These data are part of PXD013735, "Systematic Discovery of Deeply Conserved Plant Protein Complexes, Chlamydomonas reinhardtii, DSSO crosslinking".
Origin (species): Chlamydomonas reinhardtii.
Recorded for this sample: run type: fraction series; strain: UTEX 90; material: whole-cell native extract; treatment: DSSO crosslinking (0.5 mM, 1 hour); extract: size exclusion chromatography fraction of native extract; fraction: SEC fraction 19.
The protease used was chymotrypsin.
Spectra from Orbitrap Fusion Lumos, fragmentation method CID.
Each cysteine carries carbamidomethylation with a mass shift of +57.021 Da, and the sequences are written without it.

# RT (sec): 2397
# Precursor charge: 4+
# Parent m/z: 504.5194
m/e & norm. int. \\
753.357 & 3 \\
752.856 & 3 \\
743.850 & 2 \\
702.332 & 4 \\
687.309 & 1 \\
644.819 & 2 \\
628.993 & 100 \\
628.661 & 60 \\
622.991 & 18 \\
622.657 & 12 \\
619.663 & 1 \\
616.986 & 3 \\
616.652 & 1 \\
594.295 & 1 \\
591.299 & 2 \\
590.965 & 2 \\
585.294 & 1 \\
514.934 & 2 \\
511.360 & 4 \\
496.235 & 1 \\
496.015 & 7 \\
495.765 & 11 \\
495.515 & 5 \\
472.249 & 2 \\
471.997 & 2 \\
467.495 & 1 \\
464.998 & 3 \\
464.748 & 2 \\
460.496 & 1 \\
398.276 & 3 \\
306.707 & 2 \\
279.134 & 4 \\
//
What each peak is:
  306.707 b6(2+)
  398.276 b4
  511.360 b5
  585.294 y10-H2O(2+)
  590.965 b16(3+)
  591.299 b16(3+) 13C
  594.295 y10(2+)
  628.661 b17(3+)
  628.993 b17(3+) 13C
  644.819 y11(2+)
  702.332 y12(2+)
  743.850 y13-H2O(2+)
  752.856 y13(2+)
  753.357 y13(2+) 13C
Likeliest peptide: KGVLITDTTM[Oxidation]RDAHQSLL (90%)
PTMs: oxidation on M10 | Error: -1.6 ppm | Matched intensity: 71% | Protein match: Uncharacterized protein (CHLRE_06g258700v5, A0A2K3DMK8) | Protein's organism: Chlamydomonas reinhardtii | Neutral mass: 2014.048 Da | Stretches of unproven order: K1-L4, T9-S16